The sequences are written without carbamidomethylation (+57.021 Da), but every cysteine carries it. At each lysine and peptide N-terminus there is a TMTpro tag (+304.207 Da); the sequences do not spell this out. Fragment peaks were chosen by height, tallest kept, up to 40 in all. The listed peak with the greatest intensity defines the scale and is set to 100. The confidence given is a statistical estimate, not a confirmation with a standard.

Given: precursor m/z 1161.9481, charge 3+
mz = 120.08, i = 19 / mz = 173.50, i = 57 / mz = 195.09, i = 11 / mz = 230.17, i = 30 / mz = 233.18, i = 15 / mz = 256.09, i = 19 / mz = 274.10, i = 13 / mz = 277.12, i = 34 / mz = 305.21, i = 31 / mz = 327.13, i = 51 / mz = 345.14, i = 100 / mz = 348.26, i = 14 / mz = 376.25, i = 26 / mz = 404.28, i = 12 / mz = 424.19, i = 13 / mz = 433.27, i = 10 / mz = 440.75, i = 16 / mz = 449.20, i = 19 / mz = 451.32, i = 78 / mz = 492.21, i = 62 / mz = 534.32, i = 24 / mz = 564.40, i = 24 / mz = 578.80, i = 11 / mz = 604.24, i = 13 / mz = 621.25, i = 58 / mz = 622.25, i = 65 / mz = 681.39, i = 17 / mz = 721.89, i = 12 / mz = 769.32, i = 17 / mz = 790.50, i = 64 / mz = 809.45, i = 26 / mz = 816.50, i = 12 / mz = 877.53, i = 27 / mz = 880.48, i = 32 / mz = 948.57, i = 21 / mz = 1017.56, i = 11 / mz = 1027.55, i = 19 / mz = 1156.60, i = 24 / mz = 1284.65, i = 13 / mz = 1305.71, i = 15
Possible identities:
#1 AGTFQAFEQFGQQLLAHGHYASPEIK (prob. 99%)
Elemental formula: C148[13C]14H241N37[15N]4O44 | Cleavages seen: 16 of 25 | Measured neutral mass: 3482.822 Da
Peak labels: 120.08: imm F, 195.09: HG internal, 277.12: FE internal, 305.21: intact tag, 348.26: a(1), 376.25: b(1), 433.27: b(2), 451.32: y(1), 534.32: b(3), 564.40: y(2), 681.39: b(4), 721.89: y(10)^2, 790.50: y(4), 809.45: b(5), 877.53: y(5), 880.48: b(6), 948.57: y(6), 1027.55: b(7), 1156.60: b(8), 1284.65: b(9), 1305.71: y(9)

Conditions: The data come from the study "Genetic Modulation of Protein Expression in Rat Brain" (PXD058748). The sample was prepared from Rattus norvegicus. Conditions of this sample: material: whole brain. Cleaved with trypsin. Peptides were fragmented with HCD and the spectra were recorded on Orbitrap Fusion.